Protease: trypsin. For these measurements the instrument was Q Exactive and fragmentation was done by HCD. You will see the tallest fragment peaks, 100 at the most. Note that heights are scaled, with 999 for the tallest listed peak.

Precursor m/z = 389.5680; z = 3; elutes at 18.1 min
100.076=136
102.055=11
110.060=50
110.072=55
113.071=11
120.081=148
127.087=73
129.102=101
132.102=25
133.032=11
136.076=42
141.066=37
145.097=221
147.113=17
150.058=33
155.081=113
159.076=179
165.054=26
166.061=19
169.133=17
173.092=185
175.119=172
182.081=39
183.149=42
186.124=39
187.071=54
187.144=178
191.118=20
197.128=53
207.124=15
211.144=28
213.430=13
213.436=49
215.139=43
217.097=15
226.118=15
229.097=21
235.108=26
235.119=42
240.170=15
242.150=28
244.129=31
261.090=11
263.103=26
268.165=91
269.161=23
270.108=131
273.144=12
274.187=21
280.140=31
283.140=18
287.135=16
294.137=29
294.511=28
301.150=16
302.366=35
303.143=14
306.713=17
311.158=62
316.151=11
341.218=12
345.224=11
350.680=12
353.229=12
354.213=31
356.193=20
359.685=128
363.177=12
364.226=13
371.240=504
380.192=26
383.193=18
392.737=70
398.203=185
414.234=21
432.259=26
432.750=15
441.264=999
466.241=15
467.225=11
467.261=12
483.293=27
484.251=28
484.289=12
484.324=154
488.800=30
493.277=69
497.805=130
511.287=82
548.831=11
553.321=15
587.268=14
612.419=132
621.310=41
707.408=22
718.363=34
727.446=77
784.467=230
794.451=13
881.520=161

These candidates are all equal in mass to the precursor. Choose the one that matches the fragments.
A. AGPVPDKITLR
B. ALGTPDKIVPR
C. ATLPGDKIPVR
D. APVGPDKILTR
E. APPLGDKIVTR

Selected: C, ATLPGDKIPVR. Matched b and y ion counts: 2 for A, 9 for B, 15 for C, 2 for D and 1 for E.

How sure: near certain
Fragment annotation:
ion	m/z
a2	145.10
b2-H2O	155.08
internal-PV-CO	169.13
b2	173.09
y1	175.12
internal-LP-CO	183.15
y3²⁺	186.12
internal-TL-CO	187.14
internal-PV	197.13
internal-LP	211.14
internal-TL	215.14
internal-DK	244.13
b3-H2O	268.17
internal-PGD	270.11
y2	274.19
y8³⁺	294.51
internal-GDK	301.15
y5²⁺	306.71
y3-H2O	353.23
y3-NH3	354.21
y6²⁺	364.23
y3	371.24
internal-LPGD	383.19
y7²⁺	392.74
internal-PGDK	398.20
internal-GDKI	414.23
y8-H2O²⁺	432.26
y8-NH3²⁺	432.75
y8²⁺	441.26
y4	484.32
y9-H2O²⁺	488.80
y9²⁺	497.81
internal-PGDKI	511.29
y5	612.42
y6	727.45
y7	784.47
y8	881.52